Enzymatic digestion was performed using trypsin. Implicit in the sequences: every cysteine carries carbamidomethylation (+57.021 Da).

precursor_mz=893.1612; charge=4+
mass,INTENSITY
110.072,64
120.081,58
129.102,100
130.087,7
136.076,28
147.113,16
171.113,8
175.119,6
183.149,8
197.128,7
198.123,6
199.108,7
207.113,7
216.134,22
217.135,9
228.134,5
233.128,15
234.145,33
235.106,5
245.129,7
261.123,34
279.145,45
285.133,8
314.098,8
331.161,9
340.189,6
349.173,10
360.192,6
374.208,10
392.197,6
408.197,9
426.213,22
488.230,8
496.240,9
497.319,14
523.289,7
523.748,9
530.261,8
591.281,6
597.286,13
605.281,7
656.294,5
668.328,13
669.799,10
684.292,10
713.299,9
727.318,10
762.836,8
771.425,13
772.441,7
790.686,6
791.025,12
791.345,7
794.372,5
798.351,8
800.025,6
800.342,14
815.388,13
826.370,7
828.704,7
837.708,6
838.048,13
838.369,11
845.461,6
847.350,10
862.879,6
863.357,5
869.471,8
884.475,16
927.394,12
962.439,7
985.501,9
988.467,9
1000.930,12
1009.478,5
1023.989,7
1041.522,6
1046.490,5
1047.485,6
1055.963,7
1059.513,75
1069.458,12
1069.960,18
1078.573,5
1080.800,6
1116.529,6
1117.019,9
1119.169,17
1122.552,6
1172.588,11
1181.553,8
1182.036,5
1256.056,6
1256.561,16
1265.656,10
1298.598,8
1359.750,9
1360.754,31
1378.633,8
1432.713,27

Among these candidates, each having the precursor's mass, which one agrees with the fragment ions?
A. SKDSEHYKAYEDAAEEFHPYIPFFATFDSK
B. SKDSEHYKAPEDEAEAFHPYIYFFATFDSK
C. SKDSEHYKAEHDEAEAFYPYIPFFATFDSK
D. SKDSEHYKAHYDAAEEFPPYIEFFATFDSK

A, that is, SKDSEHYKAYEDAAEEFHPYIPFFATFDSK.

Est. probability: 99%
Fragment annotation: y1-H2O = 129.102 | y9 = 1059.513 | imm(H) = 110.072 | imm(F) = 120.081 | int(PY) = 261.123 | y2 = 234.145 | imm(Y) = 136.076 | y12 = 1432.713 | b2 = 216.134 | b18++ M+1 = 1069.960 | b21++ M+1 = 1256.561 | y1 = 147.113 | int(PY-CO) = 233.128 | y6 = 668.328 | b21+++ M+1 = 838.048 | y5 = 597.286 | y7 = 815.388 | b16++ = 927.394 | b18++ = 1069.458 | b17++ = 1000.930 | y10 = 1172.588 | b12++ = 727.318 | b6 = 684.292 | b11++ = 669.799 | int(PYI) = 374.208 | y3 = 349.173 | b7 = 847.350 | b9++ = 523.748 | b3 = 331.161 | int(PF-CO) = 217.135 | y4 = 496.240 | y7++ = 408.197 | y9++ = 530.261 | int(FH) = 285.133 | b14++ = 798.351 | b13++ = 762.836 | b8++ = 488.230 | b10++ = 605.281 | int(AY-CO) = 207.113 | y1-NH3 = 130.087 | b2-NH3 = 199.108 | int(PF) = 245.129 | b21++ = 1256.056 | b21+++ = 837.708 | y19++ = 1116.529 | b2-H2O = 198.123 | b15++ = 862.879 | b9 M+1 = 1047.485 | int(PFF) = 392.197 | b9 = 1046.490 | int(AY) = 235.106